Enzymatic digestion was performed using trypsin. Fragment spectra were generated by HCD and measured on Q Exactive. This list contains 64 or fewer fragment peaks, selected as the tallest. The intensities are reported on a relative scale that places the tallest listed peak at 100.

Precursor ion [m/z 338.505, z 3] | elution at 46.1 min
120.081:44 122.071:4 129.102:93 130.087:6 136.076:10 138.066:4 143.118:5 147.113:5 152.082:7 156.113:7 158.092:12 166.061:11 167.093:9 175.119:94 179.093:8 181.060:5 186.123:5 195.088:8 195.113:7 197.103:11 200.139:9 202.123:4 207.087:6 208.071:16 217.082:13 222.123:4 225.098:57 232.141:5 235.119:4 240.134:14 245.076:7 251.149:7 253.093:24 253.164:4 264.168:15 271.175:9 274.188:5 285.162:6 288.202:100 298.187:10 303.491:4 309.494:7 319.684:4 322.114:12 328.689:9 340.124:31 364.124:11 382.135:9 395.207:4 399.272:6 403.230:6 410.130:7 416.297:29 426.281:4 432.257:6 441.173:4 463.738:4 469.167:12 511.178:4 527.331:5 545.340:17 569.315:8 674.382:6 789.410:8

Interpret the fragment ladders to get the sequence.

The precursor has m/z 338.505 and charge 3+, which gives a neutral mass of 1012.493 Da.

The y ladder begins at 19.018 (water plus a proton) and is read from the C-terminus:
y1 175.119: +156.101 = R
y2 288.202: +113.083 = L/I
y3 416.297: +128.095 = K
y4 545.340: +129.043 = E
y5 674.382: +129.042 = E
y6 789.410: +115.028 = D
MH+ minus the last y ion: 224.09 = a gap that fits H + S (order open)

b ions: N-terminus first, starting mass one proton (1.007):
b2 225.098: +224.091 = a gap that fits H + S (order open)
b3 340.124: +115.026 = D
b4 469.167: +129.043 = E

Result: (224.091 Da)DEEKLR, incomplete where a mass is shown. Each L may be isoleucine.

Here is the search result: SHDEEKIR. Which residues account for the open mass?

- SH: calculated 224.091, observed 224.091
The peptide's calculated mass is 1012.494 Da.

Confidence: near certain, 99%
Peaks accounted for: 158.092 -> y1-NH3+ | 175.119 -> y1+ | 197.103 -> a2+ | 200.139 -> y3-NH3++ | 207.087 -> b2-H2O+ | 217.082 -> internal DE-CO | 225.098 -> b2+ | 245.076 -> internal DE | 253.093 -> internal HD | 264.168 -> y4-H2O++ | 271.175 -> y2-NH3+ | 288.202 -> y2+ | 309.494 -> y7+++ | 322.114 -> b3-H2O+ | 328.689 -> y5-H2O++ | 340.124 -> b3+ | 364.124 -> internal HDE-H2O | 382.135 -> internal HDE | 395.207 -> y6++ | 399.272 -> y3-NH3+ | 416.297 -> y3+ | 441.173 -> a4+ | 463.738 -> y7++ | 469.167 -> b4+ | 511.178 -> internal HDEE | 527.331 -> y4-H2O+ | 545.340 -> y4+ | 674.382 -> y5+ | 789.410 -> y6+